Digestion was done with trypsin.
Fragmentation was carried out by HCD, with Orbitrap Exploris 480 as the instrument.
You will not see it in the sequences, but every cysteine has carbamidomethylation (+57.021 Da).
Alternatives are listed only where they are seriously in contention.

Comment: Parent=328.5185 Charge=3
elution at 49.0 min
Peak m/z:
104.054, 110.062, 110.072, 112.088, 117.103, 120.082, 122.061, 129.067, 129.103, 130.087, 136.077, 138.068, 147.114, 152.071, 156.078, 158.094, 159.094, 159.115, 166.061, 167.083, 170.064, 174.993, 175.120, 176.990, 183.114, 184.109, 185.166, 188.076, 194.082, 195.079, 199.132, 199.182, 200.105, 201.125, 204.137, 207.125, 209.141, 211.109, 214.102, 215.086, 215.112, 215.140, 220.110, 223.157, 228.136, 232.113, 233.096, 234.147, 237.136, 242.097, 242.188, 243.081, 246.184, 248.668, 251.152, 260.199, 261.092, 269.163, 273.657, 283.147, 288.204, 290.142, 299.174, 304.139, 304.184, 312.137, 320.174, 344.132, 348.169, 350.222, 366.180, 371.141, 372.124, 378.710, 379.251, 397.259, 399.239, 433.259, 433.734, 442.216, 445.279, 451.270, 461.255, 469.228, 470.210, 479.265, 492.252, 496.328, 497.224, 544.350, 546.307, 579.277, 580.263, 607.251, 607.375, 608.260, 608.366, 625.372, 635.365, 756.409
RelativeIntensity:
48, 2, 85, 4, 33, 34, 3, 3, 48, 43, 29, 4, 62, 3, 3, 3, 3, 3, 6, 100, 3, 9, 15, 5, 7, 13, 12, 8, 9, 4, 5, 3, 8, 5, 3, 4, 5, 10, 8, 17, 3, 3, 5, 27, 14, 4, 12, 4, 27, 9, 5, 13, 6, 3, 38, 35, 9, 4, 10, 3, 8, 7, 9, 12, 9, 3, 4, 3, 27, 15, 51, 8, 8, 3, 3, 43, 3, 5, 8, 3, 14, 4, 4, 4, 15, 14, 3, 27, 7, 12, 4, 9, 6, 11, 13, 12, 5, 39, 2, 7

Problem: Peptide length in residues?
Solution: Length: 8 residues.

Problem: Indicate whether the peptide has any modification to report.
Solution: No reportable modification.

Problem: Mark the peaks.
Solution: 110.07 (imm(H)); 147.11 (y1); 366.18 (internal EVH); 104.05 (imm(M)); 129.10 (y1-H2O); 397.26 (y3); 130.09 (y1-NH3); 625.37 (y5); 260.20 (y2); 348.17 (internal EVH-H2O); 496.33 (y4); 470.21 (b4-H2O); 350.22 (internal VHI); 479.27 (internal EVHI); 228.14 (b2); 211.11 (b2-NH3); 304.18 (y5-H2O++); 433.73 (y7-H2O++); 497.22 (internal MEVH); 756.41 (y6); 199.13 (y3++); 242.19 (y2-H2O); 378.71 (y6++); 248.67 (y4++)

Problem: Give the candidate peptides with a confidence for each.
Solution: VQMEVHIK 0.99

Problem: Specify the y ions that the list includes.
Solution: y1, y2, y3, y4, y5 and y6.

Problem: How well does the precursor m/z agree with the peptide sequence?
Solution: The error is +6.8 ppm relative to the theoretical m/z of 328.5163.